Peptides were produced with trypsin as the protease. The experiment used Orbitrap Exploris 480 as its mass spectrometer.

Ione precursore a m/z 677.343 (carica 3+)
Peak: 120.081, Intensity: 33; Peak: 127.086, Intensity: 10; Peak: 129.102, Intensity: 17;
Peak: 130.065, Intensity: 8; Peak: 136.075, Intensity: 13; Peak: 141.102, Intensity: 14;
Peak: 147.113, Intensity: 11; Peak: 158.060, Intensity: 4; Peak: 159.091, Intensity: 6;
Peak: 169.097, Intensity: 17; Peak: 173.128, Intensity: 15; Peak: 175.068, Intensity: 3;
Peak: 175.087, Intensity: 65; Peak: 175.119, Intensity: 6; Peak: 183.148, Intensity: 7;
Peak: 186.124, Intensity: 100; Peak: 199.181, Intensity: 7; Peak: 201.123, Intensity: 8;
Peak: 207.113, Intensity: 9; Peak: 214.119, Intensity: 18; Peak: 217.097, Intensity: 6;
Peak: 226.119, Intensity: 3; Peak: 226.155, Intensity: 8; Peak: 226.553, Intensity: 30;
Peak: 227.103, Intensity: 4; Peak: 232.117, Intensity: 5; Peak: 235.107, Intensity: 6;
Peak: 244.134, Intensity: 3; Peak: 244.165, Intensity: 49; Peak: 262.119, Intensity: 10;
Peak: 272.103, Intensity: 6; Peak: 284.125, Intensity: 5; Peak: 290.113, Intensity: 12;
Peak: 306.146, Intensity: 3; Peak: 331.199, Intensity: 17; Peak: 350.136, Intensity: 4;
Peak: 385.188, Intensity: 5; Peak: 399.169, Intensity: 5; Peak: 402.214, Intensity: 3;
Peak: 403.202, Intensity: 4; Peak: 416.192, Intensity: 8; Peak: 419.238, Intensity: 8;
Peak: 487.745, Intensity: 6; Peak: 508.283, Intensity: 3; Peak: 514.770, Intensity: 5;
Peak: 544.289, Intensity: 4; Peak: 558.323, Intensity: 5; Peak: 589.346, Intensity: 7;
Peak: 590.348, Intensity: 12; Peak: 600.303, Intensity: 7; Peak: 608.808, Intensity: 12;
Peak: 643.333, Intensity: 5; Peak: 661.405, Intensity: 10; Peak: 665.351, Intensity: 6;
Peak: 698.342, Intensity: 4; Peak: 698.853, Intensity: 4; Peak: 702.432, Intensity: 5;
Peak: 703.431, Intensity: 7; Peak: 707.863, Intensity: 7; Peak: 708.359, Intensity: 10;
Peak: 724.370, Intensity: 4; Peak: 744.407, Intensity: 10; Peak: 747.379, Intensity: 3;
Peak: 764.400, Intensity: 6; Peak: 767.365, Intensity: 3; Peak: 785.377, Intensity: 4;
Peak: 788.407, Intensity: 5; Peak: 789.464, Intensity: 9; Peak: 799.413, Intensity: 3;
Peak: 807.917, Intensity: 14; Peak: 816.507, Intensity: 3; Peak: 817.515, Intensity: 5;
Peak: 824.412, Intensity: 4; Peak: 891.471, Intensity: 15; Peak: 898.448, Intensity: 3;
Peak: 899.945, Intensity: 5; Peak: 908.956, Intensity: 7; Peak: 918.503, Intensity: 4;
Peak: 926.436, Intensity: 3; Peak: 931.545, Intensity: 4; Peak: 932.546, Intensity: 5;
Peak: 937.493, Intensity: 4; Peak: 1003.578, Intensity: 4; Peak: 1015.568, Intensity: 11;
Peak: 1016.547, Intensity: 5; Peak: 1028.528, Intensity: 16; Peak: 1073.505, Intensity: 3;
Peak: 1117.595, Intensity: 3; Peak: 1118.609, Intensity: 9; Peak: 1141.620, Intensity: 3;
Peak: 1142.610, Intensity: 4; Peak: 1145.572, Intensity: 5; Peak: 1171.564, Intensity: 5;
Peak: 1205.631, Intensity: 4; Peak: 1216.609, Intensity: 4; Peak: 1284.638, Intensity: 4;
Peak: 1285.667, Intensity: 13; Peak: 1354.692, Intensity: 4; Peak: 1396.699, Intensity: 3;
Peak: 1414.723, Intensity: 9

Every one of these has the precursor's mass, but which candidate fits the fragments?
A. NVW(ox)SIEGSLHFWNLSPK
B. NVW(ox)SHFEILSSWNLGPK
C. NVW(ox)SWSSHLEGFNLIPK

A

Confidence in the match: 0.90
Explained peaks: y1 147.113, y2 244.165, y3 331.199, y5 558.323, y6 744.407, y7 891.471, y8 1028.528, y8++ 514.770, y9 1141.620, y11 1285.667, y11++ 643.333, y12 1414.723, y12++ 707.863, y13++ 764.400, y14++ 807.917, y15++ 908.956, b2 214.119, b3 416.192, y1-H2O 129.102, y2-H2O 226.155, y12-H2O 1396.699, y12-H2O++ 698.853, y14-NH3++ 799.413, y15-H2O++ 899.945, b3-NH3 399.169, a2 186.124, internal SI-CO 173.128, internal SI 201.123, internal W(ox)S-CO 262.119, internal W(ox)S-H2O 272.103, internal W(ox)S 290.113, F immonium 120.081, W immonium 159.091, y12++ isotope 708.359